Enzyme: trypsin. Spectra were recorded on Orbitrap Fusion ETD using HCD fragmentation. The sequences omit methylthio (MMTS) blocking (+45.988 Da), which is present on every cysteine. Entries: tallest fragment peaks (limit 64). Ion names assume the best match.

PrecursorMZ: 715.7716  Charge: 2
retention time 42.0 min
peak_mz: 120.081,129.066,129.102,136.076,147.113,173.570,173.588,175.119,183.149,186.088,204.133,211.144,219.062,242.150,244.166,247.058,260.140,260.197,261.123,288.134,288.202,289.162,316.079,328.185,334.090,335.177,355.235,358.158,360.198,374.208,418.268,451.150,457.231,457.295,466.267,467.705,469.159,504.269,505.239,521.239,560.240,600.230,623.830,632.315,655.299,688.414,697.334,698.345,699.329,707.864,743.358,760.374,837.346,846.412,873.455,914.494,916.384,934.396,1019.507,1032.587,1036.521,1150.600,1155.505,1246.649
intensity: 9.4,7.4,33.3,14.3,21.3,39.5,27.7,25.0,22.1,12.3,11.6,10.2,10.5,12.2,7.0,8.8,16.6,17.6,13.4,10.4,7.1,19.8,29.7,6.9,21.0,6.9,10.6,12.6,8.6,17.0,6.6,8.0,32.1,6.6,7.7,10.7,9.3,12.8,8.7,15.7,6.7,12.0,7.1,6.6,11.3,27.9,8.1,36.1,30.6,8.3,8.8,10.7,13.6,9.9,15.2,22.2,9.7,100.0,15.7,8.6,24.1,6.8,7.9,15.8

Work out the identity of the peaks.
y1 +K (147.11), y2 +G (204.13), y3 +M (335.18), y5 +GE (521.24), y9 (837.35), y10 +P (934.40), y10++ (467.71), b2 +CP (247.06), b3 +S (334.09), y1-H2O (129.10), y10-H2O (916.38), b3-H2O (316.08), a2 (219.06), Y immonium (136.08)

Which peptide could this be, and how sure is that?
#1 CPSYPGSGDGEMGK (confident)
Probable co-eluting peptide: GQPIYIQFSNHK, charge 2, m/z 716.37; its peaks: b2 (186.09), y5 (632.32), y6 (760.37), y7 (873.46), y8 (1036.52)